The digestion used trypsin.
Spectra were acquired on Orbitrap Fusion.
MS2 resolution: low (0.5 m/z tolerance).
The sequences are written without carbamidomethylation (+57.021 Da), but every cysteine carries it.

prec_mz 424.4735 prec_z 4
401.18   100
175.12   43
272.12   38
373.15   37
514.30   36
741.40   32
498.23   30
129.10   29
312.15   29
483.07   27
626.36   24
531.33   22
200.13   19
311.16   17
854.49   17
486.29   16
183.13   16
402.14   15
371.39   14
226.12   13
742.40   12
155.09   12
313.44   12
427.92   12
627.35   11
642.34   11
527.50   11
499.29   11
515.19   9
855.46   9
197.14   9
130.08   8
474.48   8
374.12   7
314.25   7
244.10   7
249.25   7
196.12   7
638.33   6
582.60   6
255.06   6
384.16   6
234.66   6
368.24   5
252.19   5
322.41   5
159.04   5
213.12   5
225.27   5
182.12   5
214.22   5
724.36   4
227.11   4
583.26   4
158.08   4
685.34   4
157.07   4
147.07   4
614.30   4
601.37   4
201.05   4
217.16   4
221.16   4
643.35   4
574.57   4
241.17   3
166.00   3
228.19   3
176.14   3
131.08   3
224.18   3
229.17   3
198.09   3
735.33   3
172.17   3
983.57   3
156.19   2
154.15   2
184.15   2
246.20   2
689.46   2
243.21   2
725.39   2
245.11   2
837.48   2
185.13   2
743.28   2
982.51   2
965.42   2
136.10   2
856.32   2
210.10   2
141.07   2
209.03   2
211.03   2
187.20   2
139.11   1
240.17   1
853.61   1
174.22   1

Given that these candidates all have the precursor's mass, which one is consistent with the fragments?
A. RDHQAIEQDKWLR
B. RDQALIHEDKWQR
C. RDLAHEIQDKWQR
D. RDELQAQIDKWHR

Answer: D
Matched b and y ion counts: 8 for A, 7 for B, 8 for C and 20 for D.

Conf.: near certain
What each peak is: [(129.10, "a1"), (158.08, "y1-17"), (159.04, "immonium W"), (175.12, "y1"), (244.10, "a2"), (272.12, "b2"), (312.15, "y2"), (371.39, "y5^2"), (373.15, "a3"), (384.16, "b3-17"), (401.18, "b3"), (402.14, "b3 M+1"), (427.92, "y6^2"), (486.29, "a4"), (498.23, "y3"), (499.29, "y3 M+1"), (514.30, "b4"), (515.19, "b4 M+1"), (527.50, "y8^2"), (626.36, "y4"), (627.35, "y4 M+1"), (642.34, "b5"), (643.35, "b5 M+1"), (724.36, "y5-17"), (725.39, "y5-17 M+1"), (741.40, "y5"), (742.40, "y5 M+1"), (854.49, "y6"), (855.46, "y6 M+1"), (982.51, "y7")]